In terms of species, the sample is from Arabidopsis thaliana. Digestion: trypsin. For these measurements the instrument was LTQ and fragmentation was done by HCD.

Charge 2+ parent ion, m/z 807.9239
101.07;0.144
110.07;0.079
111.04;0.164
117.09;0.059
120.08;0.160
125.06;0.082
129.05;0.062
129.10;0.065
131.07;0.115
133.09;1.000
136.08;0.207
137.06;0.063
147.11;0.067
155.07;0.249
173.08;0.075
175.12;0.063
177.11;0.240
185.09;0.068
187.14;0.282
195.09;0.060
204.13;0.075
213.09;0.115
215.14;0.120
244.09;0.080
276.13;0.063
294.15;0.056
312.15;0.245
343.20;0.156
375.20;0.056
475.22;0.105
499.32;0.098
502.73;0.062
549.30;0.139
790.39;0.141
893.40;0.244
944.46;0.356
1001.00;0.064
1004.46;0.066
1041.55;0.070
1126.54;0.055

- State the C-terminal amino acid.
  Lysine (K)

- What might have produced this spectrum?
  DPVYVDLEANPVVGK
Probability: 0.99

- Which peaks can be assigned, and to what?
  312.15 -> b3; 136.08 -> Imm-Y; 213.09 -> b2; 475.22 -> b4; 499.32 -> y5; 204.13 -> y2; 1041.55 -> y10; 185.09 -> a2; 147.11 -> y1; 129.10 -> y1-H2O

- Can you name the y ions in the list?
  y1, y2, y5 and y10.

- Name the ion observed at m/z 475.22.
  What appears at m/z 475.22 is b4, namely the first 4 residues (DPVY), charge 1+.

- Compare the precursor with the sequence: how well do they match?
  Calculated m/z 807.9223 implies an error of +2.0 ppm.